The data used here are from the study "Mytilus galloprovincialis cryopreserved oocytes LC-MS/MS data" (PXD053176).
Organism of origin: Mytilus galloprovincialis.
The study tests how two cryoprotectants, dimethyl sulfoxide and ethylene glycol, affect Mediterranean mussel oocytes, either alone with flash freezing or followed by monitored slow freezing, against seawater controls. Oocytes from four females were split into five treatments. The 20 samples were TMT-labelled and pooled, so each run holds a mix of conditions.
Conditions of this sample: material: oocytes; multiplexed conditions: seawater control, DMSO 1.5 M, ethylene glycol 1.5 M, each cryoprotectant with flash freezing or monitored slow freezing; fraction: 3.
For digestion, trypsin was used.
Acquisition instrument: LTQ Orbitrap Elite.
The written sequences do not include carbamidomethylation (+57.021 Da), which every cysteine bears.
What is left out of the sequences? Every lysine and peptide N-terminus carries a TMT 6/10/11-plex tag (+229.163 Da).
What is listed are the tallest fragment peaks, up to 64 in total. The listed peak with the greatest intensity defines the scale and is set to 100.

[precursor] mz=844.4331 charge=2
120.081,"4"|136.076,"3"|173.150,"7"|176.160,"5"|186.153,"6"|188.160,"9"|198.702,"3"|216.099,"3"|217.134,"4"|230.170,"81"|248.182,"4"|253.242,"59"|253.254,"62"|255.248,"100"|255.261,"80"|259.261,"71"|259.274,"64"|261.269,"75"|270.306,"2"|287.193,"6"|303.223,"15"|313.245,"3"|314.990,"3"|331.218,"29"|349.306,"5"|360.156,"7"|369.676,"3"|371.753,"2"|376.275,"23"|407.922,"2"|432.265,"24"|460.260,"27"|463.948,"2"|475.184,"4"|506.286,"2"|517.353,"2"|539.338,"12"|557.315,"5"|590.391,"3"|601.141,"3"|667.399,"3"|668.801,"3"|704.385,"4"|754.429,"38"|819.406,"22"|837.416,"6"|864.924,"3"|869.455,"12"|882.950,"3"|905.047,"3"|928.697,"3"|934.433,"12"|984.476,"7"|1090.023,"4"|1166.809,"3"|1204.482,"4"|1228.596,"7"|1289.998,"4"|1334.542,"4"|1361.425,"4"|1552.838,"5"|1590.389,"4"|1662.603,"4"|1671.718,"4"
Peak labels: y1 +K at 376.275; y2 +Y at 539.338; y3 +Q at 667.399; y4 +S at 754.429; y5 +N(deam) at 869.455; y6 +D at 984.476; y8 +PF at 1228.596; b1 +T at 331.218; b2 +E at 460.260; b3 +P at 557.315; b4 +F at 704.385; b5 +D at 819.406; b6 +N(deam) at 934.433; a1 at 303.223; a2 at 432.265; internal-PFD at 360.156; internal-PFDN(deam) at 475.184; immonium F at 120.081; immonium Y at 136.076; tag ion at 230.170
Hits:
1. TEPFDN(deam)SQYK | 99%
PTMs: deamidation on N6; Elemental formula: C70[13C]8H116N14[15N]2O25; Monoisotopic mass: 1686.8507 Da; Precursor mass error: +0.6 ppm; Intensity explained: 34%; Cleavages seen: 9 of 9; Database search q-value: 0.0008; Residues whose order the peaks leave open: none